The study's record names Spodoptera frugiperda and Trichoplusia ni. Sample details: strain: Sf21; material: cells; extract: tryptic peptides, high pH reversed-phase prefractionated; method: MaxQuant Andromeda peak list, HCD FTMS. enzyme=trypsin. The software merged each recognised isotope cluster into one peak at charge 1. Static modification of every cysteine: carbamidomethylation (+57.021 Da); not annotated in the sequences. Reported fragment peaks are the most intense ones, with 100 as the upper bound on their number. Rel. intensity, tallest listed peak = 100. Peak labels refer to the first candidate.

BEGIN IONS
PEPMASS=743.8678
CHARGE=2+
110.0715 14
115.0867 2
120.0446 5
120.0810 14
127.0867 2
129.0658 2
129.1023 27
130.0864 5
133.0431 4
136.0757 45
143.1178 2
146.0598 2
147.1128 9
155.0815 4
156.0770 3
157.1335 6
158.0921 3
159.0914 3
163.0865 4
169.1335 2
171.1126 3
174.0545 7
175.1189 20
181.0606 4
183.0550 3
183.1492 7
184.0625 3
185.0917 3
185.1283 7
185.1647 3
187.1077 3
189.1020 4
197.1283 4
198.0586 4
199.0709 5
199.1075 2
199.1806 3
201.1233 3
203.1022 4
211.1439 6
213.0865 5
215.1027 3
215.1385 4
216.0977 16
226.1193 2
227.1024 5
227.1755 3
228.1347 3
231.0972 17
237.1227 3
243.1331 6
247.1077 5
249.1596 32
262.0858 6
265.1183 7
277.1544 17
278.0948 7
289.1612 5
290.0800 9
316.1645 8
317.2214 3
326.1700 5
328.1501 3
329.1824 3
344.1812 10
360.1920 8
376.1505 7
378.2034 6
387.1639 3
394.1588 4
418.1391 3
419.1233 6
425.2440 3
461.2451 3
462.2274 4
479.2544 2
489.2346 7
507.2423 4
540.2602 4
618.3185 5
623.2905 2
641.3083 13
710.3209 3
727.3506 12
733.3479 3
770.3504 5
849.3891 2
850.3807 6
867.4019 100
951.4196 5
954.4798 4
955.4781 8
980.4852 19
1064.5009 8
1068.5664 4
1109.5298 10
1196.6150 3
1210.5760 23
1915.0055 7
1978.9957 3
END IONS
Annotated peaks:
immonium F 120.0810
immonium Y 136.0757
y1-17 158.0921
y1 175.1189
LP-28 internal 183.1492
PE-28 internal 199.1075
TE-28 internal 203.1022
LP internal 211.1439
TE-18 internal 213.0865
EL-28 internal 215.1385
PE internal 227.1024
TE internal 231.0972
YT-28 internal 237.1227
EL internal 243.1331
YT-18 internal 247.1077
a2 249.1596
YT internal 265.1183
b2 277.1544
TEL-18 internal 326.1700
PET internal 328.1501
TEL internal 344.1812
b3-18 360.1920
YTE-18 internal 376.1505
b3 378.2034
YTE internal 394.1588
b4-18 489.2346
b4 507.2423
y4 540.2602
y5-18 623.2905
y5 641.3083
y6 770.3504
y7-18 849.3891
y7-17 850.3807
y7 867.4019
y8 980.4852
y9 1109.5298
y10 1210.5760
Best match: LYTELPETSFMR
Assignment confidence: almost certain, 99%
Modifications: none | Formula: C67H103N15O21S | Calculated monoisotopic mass: 1485.7174 Da | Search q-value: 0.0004